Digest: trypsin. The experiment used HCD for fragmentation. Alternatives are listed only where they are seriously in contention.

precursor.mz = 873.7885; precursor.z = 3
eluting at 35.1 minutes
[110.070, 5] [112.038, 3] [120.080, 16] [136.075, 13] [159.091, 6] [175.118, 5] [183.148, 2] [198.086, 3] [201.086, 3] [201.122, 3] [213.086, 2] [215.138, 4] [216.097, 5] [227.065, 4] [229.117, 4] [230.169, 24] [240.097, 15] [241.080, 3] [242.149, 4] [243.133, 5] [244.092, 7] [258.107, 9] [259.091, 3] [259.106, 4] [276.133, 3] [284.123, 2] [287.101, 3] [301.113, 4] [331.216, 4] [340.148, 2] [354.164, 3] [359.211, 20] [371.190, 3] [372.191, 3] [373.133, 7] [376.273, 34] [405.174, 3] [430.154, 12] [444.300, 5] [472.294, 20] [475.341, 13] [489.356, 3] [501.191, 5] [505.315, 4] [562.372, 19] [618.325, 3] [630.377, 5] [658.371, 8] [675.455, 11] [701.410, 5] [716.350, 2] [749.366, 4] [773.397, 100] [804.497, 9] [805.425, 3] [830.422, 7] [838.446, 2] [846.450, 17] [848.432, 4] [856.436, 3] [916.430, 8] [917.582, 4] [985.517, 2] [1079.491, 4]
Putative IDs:
1) (ac)-SQDGASQFQEVILQELELSVK(tmt) | 0.99
Share of listed intensity explained: 39% | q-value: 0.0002
Marked peaks: imm F = 120.080; internal GAS-H2O = 198.086; internal GAS = 216.097; cleaved tag = 230.169; b2-H2O+ = 240.097; b2-NH3+ = 241.080; internal DGA = 244.092; b2+ = 258.107; internal QDG = 301.113; internal LQE = 371.190; b3+ = 373.133; y1+ = 376.273; internal FQE = 405.174; b4+ = 430.154; y2+ = 475.341; b5+ = 501.191; y3+ = 562.372; y4+ = 675.455; y5+ = 804.497; y6+ = 917.582